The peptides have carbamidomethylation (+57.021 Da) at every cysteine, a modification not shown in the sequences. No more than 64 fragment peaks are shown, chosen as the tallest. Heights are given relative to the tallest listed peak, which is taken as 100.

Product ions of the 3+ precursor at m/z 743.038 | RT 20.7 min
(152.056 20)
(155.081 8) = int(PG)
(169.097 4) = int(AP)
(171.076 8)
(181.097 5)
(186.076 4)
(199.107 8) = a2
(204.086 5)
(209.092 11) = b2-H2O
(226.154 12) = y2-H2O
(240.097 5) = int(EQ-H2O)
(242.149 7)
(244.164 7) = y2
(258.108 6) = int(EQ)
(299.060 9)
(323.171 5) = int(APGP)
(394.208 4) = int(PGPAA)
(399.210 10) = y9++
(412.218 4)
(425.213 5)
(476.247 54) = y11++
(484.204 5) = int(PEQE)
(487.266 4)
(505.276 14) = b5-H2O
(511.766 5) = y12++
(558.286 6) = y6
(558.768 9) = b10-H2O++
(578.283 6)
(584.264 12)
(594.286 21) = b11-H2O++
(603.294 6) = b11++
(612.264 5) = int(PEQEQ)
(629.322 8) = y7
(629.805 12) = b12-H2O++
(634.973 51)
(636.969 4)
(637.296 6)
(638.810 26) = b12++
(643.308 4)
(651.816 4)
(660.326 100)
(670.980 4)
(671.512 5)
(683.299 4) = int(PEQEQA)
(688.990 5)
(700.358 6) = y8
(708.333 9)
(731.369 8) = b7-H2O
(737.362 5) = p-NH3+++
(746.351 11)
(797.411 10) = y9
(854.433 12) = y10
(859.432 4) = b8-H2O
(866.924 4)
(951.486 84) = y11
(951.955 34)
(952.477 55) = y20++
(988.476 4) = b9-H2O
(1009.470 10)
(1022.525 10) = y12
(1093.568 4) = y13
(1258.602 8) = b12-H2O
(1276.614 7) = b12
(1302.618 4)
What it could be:
* EPPKAPEQEQAAPGPAAGGEAPK, probability 90%
Modifications: none
Molecular formula: C96H151N27O34
Explained intensity: 58%
Cleavages seen: 10 of 22
Measured neutral mass: 2226.092 Da
Cleavage: one end was not made by the enzyme

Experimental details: Peptides were generated by digestion with trypsin. Fragmentation | HCD.